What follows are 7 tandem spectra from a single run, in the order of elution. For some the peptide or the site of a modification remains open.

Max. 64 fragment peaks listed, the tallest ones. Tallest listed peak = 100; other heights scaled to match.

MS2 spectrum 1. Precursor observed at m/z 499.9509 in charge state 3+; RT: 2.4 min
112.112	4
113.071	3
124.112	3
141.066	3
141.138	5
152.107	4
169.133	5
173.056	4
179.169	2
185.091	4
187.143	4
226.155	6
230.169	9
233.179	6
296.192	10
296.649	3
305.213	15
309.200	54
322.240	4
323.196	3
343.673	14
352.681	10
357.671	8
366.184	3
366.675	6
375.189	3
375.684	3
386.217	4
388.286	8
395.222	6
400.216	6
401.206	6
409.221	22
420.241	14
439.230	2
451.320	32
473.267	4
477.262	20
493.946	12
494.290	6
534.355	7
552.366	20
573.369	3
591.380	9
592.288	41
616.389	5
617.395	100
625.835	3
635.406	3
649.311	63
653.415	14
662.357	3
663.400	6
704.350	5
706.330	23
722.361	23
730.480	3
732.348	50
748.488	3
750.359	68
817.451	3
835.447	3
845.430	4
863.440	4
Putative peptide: (+304.21)-DGDGTIT(-18.01)TK(+304.21) (0.75)
Neutral mass: 1496.831 Da
Ions assigned:
173.056 GD internal
185.091 T(-18.01)T internal
305.213 intact tag
309.200 y3-18(2+)
420.241 b1
451.320 y1
477.262 b2
493.946 precursor-18(3+)
534.355 y2-18
552.366 y2
592.288 b3
617.395 y3-18
635.406 y3
649.311 b4
722.361 a5
730.480 y4-18
732.348 b5-18
748.488 y4
750.359 b5
835.447 a6
845.430 b6-18
863.440 b6

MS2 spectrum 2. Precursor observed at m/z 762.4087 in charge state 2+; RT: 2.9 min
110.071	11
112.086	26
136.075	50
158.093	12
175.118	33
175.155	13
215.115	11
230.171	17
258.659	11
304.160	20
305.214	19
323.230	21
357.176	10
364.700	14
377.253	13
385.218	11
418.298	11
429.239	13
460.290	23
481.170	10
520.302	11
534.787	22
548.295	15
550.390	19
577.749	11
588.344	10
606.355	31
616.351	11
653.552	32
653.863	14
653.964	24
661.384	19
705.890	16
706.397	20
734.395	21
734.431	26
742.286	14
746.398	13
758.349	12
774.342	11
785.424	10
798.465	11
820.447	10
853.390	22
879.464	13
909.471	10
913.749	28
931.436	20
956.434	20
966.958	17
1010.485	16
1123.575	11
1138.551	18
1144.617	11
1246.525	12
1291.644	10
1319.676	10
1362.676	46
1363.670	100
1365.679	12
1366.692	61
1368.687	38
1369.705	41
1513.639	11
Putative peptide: (+304.21)-GGEPTYNVAVGR (0.75)
Neutral mass: 1522.803 Da
Ions assigned:
112.086 Imm-R-17
136.075 Imm-Y
158.093 y1-17
175.118 y1
215.115 y2-17
305.214 intact tag
385.218 y4-17
520.302 a3
548.295 b3
746.398 b5
879.464 y8
909.471 b6

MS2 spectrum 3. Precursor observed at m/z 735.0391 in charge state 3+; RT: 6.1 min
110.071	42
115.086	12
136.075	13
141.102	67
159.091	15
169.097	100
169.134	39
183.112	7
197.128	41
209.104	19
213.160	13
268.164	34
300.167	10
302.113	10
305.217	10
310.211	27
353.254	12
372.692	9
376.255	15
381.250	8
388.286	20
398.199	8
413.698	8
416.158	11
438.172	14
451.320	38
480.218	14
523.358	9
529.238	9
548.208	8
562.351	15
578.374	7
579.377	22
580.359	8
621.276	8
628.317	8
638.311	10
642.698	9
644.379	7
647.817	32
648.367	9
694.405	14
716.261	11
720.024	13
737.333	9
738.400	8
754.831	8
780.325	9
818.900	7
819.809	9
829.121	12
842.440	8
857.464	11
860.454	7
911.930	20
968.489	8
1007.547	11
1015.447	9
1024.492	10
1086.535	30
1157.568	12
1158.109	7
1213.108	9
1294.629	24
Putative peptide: APVIWDNIHANDYDQK(+304.21) (0.99)
Theoretical neutral mass: 2202.1030 Da | Explained intensity: 70% | Bond coverage: 11 of 15 | Neutral mass: 2202.095 Da | Order not fixed by the main ion series: A1-P2, D6-I8, N11-D12
Ions assigned:
110.071 Imm-H
136.075 Imm-Y
141.102 a2
159.091 Imm-W
169.097 b2
169.134 PV-28 internal
197.128 PV internal
209.104 HA internal
213.160 VI internal
268.164 b3
300.167 IW internal
302.113 WD internal
310.211 PVI internal
353.254 a4
381.250 b4
416.158 WDN internal
438.172 HAND internal
451.320 y1
480.218 DNIH internal
529.238 IWDN internal
562.351 y2-17
579.377 y2
647.817 y8(2+)
694.405 y3
818.900 y11(2+)
857.464 y4
911.930 y12(2+)
968.489 y13(2+)
1086.535 y6
1157.568 y7
1294.629 y8

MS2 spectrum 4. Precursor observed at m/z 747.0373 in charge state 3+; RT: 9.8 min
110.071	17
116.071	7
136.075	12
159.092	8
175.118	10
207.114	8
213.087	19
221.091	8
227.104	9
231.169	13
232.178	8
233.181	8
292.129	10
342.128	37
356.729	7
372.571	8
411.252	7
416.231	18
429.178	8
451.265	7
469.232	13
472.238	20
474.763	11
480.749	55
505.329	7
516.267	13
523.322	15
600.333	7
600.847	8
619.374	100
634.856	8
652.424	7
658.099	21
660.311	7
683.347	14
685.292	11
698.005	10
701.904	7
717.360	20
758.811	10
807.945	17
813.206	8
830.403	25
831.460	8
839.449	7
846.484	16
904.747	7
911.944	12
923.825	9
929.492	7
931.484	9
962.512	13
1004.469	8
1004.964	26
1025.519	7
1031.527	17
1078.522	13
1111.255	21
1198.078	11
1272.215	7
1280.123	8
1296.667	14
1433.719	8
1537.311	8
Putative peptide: (+304.21)-FAC(+57.02)NGTVIEHPEYGEVI (0.60)
Neutral mass: 2238.090 Da
Ions assigned:
110.071 Imm-H
136.075 Imm-Y
231.169 y2
472.238 y8(2+)
523.322 b2
683.347 b3
717.360 b10(2+)
830.403 b12(2+)
911.944 b13(2+)
1004.964 b15(2+)
1296.667 b9
1433.719 b10

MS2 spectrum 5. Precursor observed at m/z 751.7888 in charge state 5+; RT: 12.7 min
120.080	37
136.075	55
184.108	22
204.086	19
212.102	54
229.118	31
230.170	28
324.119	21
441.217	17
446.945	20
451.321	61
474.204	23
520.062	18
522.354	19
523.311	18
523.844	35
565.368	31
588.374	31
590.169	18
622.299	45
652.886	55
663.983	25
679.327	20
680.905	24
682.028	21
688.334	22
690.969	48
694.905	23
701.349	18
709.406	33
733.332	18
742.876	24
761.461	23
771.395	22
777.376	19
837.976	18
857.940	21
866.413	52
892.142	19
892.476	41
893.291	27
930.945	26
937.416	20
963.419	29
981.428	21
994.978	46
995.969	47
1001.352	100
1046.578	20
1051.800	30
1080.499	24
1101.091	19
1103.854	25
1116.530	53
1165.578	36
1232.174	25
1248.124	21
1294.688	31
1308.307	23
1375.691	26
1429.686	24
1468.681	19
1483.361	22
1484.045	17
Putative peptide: (+304.21)-DDSEETVPNPFSQLTDQELEEYK(+304.21)K(+304.21) as its M+1 isotope (0.90)
Theoretical neutral mass: 3752.9090 Da | Explained intensity: 27% | Bond coverage: 8 of 23 | Neutral mass: 3753.908 Da (M+1 peak) | Order not fixed by the main ion series: D1-S3, E4-T6, P8-N9, P10-D16, Q17-L19, Y22-K23
Ions assigned:
120.080 Imm-F
136.075 Imm-Y
451.321 y1
523.844 y3(2+)
622.299 b3
652.886 y5(2+)
733.332 b4-18
837.976 y8(2+)
892.142 y17(3+)
892.476 y17(3+) M+1
963.419 b6-18
981.428 b6
1080.499 b7
1101.091 y13-18(2+)
1232.174 y15(2+)

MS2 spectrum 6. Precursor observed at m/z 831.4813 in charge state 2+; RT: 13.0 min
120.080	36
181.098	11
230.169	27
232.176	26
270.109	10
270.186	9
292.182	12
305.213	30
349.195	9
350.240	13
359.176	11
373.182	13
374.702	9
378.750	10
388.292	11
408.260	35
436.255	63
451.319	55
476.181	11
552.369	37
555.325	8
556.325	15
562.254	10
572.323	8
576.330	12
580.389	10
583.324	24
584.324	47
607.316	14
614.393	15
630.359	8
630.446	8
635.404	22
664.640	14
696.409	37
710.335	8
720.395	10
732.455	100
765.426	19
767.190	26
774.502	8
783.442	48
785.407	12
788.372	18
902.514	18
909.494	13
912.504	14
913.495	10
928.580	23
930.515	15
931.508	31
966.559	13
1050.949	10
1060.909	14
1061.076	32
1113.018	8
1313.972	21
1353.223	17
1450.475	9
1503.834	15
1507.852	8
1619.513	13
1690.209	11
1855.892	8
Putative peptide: (+304.21)-MFLSFPT(-18.01)TK(+304.21) (0.90)
Theoretical neutral mass: 1660.9508 Da | Explained intensity: 47% | Bond coverage: 8 of 8 | Neutral mass: 1660.948 Da | Order not fixed by the main ion series: none
Ions assigned:
120.080 Imm-F
181.098 PT(-18.01) internal
305.213 intact tag
408.260 a1
436.255 b1
451.319 y1
552.369 y2
555.325 a2
583.324 b2
635.404 y3
696.409 b3
732.455 y4
765.426 b4-18
783.442 b4
902.514 a5
912.504 b5-18
930.515 b5
966.559 y6

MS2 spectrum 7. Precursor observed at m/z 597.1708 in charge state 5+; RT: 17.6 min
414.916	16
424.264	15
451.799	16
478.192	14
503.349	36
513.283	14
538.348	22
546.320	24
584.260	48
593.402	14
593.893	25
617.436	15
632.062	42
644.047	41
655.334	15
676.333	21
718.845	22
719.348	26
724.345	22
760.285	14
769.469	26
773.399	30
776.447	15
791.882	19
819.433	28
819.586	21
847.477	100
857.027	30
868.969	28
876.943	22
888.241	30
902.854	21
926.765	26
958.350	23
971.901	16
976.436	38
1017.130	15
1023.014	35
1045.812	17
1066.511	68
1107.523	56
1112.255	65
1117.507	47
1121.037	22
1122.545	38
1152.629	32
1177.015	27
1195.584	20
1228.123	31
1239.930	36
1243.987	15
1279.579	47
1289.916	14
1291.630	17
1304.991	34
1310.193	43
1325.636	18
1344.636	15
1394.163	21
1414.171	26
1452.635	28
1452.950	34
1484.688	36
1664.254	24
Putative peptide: (+304.21)-VVLSSGSGPGLDLPLVLGLPLQLK(+304.21) as its M+1 isotope (0.50)
Neutral mass: 2980.818 Da (M+1 peak)
Ions assigned:
451.799 y5(2+)
503.349 b2
593.402 y8(2+)

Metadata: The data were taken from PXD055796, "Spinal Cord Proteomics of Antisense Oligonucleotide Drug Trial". Sample species: Homo sapiens. Recorded for this sample: run type: fraction series; material: spinal cord tissue; extract: high-pH reversed-phase peptide fraction; fraction: 58. Proteins were digested with trypsin. The peptide ions were fragmented by HCD; the mass spectrometer was Orbitrap Astral.